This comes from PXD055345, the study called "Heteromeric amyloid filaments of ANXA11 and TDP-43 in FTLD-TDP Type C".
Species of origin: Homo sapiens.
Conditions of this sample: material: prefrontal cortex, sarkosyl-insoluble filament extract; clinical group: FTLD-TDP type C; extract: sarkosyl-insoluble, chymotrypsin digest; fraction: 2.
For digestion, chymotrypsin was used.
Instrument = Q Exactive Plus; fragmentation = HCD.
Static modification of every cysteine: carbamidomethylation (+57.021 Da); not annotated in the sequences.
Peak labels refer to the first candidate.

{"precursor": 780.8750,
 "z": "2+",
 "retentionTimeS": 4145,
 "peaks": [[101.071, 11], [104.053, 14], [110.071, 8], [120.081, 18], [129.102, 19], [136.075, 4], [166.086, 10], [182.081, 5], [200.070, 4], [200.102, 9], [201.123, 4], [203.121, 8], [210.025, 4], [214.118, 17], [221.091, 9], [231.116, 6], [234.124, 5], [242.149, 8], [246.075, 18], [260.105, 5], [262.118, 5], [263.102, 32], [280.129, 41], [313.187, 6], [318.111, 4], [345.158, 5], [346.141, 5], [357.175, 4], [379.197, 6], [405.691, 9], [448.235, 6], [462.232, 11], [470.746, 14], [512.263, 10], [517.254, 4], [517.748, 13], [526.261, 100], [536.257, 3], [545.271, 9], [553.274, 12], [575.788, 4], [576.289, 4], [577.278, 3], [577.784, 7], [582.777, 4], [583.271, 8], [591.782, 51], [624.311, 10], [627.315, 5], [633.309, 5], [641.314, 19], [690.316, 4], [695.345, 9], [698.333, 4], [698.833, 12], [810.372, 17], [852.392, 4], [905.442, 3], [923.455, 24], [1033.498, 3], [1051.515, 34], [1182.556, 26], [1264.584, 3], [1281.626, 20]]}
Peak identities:
101.071	imm. Q
104.053	imm. M
110.071	imm. H
120.081	imm. F
166.086	y1
203.121	int MV-CO
214.118	int VN
231.116	int MV
242.149	int IQ
260.105	int QM
262.118	y2-H2O
263.102	y2-NH3
280.129	y2
345.158	int MVN
357.175	int DIQ
379.197	y3
405.691	b8 2+
462.232	b9 2+
517.254	b10-H2O 2+
517.748	b10-NH3 2+
526.261	b10 2+
553.274	b5
582.777	b11-H2O 2+
583.271	b11-NH3 2+
591.782	b11 2+
624.311	b6
641.314	b12 2+
695.345	b7
698.333	b13 2+
810.372	b8
905.442	b9-H2O
923.455	b9
1033.498	b10-H2O
1051.515	b10
1182.556	b11
1281.626	b12
Peptide call: KASEHAADIQMVNF 0.99
Explained intensity: 75%
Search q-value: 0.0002
Protein: Synaptojanin-1 (SYNJ1, O43426)
Residues: 320-333
Organism: Homo sapiens
Observed mass: 1559.735 Da
Residues the ladder does not order: K1-H5